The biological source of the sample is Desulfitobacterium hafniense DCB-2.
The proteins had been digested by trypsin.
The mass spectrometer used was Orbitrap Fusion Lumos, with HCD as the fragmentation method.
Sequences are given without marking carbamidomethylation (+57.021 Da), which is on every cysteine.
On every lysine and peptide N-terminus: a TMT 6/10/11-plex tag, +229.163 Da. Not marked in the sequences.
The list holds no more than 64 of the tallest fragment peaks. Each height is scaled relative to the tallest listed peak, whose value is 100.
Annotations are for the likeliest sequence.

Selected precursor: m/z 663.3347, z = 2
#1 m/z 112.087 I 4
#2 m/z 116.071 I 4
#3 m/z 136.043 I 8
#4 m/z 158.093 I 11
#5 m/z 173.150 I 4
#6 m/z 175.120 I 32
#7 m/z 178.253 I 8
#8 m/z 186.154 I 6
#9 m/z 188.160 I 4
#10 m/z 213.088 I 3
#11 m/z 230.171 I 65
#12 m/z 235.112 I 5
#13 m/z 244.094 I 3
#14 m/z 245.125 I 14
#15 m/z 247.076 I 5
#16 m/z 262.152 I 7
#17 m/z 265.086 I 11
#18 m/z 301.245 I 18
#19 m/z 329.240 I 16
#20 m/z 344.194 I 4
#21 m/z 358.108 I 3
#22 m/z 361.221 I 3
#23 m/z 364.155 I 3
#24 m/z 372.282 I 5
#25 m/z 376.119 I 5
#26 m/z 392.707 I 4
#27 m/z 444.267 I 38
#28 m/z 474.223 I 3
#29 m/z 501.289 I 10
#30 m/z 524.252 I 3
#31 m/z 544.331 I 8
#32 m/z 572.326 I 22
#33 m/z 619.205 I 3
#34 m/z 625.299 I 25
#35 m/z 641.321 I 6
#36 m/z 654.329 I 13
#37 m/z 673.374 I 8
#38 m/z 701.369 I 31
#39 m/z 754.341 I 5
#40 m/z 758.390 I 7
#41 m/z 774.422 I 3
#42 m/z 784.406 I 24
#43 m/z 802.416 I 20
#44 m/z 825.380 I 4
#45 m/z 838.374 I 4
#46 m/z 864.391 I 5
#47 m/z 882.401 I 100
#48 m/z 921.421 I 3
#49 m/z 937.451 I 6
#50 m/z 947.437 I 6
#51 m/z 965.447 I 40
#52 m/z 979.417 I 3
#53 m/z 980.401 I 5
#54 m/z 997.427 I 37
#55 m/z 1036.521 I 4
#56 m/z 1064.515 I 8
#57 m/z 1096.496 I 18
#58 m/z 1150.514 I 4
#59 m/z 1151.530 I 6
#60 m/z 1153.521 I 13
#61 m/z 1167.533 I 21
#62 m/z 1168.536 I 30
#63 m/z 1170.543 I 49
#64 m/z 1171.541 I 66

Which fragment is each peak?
{"y1 +R": 175.120, "y2 +S": 262.152, "y3 +V": 361.221, "y4 +M[Dioxidation]": 524.252, "y5 +T": 625.299, "y6 +E": 754.341, "y7 +A": 825.380, "y8 +G": 882.401, "y9 +D": 997.427, "b1 +V": 329.240, "b2 +D": 444.267, "b3 +G": 501.289, "b4 +A": 572.326, "b5 +E": 701.369, "b6 +T": 802.416, "b7 +M[Dioxidation]": 965.447, "b8 +V": 1064.515, "y1-NH3": 158.093, "y2-NH3": 245.125, "y3-NH3": 344.194, "y8-H2O": 864.391, "y9-H2O": 979.417, "y9-NH3": 980.401, "b6-H2O": 784.406, "b7-H2O": 947.437, "a1": 301.245, "a4": 544.331, "a5": 673.374, "a6": 774.422, "a7": 937.451, "a8": 1036.521, "parent-H2O++": 654.329, "internal DGA": 244.094, "internal TM[Dioxidation]-H2O": 247.076, "internal TM[Dioxidation]": 265.086, "internal TM[Dioxidation]V": 364.155, "imm(R-NH3)": 112.087, "tag ion": 230.171}

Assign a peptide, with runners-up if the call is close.
VDGAETM[Dioxidation]VSR
Est. probability: 0.90

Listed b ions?
b1, b2, b3, b4, b5, b6, b7 and b8.

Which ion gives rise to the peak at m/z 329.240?
m/z 329.240 is identified as b1, representing the first residue (V), charge 1+.

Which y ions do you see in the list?
y1, y2, y3, y4, y5, y6, y7, y8 and y9.